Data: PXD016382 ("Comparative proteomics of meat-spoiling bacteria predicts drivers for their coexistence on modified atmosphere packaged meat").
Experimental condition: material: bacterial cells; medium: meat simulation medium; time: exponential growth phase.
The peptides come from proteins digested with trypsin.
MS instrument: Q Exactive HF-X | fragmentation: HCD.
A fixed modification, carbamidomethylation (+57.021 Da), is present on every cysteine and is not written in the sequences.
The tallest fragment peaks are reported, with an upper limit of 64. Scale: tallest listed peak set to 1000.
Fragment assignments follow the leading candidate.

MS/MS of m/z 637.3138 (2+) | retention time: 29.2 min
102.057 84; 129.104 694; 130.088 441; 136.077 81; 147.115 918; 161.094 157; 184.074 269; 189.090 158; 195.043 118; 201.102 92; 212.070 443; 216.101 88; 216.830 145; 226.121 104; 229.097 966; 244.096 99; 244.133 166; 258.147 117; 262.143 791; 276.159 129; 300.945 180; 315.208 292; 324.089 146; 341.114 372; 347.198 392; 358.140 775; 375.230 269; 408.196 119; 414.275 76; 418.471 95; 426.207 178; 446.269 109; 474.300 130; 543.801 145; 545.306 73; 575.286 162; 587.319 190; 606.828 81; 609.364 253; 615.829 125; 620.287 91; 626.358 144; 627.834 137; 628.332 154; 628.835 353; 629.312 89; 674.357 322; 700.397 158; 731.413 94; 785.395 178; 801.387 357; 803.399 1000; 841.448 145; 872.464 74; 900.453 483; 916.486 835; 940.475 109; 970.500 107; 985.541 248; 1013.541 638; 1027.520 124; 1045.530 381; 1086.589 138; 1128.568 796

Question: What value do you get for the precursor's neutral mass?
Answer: M = (m/z − 1.00728) × 2 = 1272.613 Da.

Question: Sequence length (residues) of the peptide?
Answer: A total of 13 residues.

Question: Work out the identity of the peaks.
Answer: 147.12 y1 | 129.10 a2 | 130.09 y1-NH3 | 315.21 y3 | 426.21 b5-CH4SO | 841.45 y9 | 626.36 y6 | 970.50 y10 | 102.06 immonium E | 414.28 y4

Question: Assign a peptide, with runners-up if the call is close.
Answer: VGM(ox)EGGTPDVPAK (0.90)
Likely co-fragmented peptide: TSTERPEVLDK (2+), giving 189.09 b2 | 262.14 y2 | 375.23 y3 | 474.30 y4 | 575.29 b5 | 700.40 y6 | 801.39 b7 | 900.45 b8 | 985.54 y8 | 1013.54 b9 | 1086.59 y9 | 1128.57 b10